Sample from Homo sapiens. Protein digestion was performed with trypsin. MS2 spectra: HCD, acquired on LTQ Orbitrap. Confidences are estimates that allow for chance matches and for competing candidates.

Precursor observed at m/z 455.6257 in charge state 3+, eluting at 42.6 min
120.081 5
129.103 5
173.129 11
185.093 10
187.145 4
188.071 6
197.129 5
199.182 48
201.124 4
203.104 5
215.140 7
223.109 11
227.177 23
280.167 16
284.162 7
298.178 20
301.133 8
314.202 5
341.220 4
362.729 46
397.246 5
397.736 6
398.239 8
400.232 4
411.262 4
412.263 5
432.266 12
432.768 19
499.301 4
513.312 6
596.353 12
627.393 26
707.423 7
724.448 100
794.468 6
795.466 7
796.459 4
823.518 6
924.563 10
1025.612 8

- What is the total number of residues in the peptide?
  It contains 12 residues.

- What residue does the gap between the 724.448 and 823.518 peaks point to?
  Taking the difference yields 99.070, in agreement with valine (V), residue mass 99.068.

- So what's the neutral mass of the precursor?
  Multiplying (m/z − 1.00728) by 3 gives a neutral mass of 1363.855 Da.

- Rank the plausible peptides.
  1. ILITTVPPNLRK, probability 99%

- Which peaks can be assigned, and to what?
  y1-H2O: 129.103
internal TV-CO: 173.129
internal TT-H2O: 185.093
internal IT-CO: 187.145
internal VP: 197.129
a2: 199.182
internal TV: 201.124
internal TT: 203.104
internal IT: 215.140
b2: 227.177
internal TVP-H2O: 280.167
internal TVP: 298.178
y5++: 314.202
y6++: 362.729
y7++: 412.263
y9++: 513.312
y5: 627.393
y6-NH3: 707.423
y6: 724.448
y7: 823.518
y8: 924.563
y9: 1025.612

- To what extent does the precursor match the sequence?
  Since the calculated m/z is 455.6257, the error works out to +0.1 ppm.

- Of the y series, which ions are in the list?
  y5, y6, y7, y8 and y9.